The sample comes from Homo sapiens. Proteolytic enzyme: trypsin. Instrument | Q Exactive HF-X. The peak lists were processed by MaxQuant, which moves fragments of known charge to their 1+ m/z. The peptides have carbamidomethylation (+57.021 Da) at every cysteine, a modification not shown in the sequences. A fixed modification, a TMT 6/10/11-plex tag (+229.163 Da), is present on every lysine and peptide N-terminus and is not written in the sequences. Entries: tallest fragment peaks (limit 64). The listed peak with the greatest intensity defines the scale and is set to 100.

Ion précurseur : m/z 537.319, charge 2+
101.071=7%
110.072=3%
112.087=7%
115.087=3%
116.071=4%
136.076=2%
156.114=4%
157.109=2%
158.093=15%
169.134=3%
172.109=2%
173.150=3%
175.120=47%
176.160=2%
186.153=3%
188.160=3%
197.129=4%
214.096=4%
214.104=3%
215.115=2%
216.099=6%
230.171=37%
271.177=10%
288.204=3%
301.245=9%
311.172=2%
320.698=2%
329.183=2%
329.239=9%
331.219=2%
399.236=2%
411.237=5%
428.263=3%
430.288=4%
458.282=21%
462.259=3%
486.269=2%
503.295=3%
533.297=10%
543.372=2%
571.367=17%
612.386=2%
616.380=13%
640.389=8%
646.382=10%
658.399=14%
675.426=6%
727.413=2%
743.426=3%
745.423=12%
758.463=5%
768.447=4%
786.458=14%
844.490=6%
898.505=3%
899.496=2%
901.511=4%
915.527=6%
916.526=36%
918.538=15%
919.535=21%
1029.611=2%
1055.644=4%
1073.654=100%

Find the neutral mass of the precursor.
1072.623 Da. Working: subtract the proton mass 1.00728 from the m/z, then multiply by 2.

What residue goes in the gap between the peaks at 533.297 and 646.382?
That is a gap of 113.085, so it matches leucine or isoleucine (L/I) (residue mass 113.084).

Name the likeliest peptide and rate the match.
TMALPVGR
Confidence in the match: 99%

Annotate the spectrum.
- 175.120: y1
- 230.171: intact tag
- 158.093: y1-NH3
- 646.382: b4
- 533.297: b3
- 271.177: y5++
- 112.087: imm R-NH3
- 411.237: y4-NH3
- 462.259: b2
- 428.263: y4
- 331.219: b1
- 215.115: y2-NH3
- 157.109: y1-H2O
- 612.386: y6

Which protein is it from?
Anaphase-promoting complex subunit 1 (ANAPC1, Q9H1A4), residues 1077 to 1084.

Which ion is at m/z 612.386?
m/z 612.386 is due to y6, that is, the last 6 residues (ALPVGR), charge 1+.

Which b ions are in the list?
b1, b2, b3 and b4.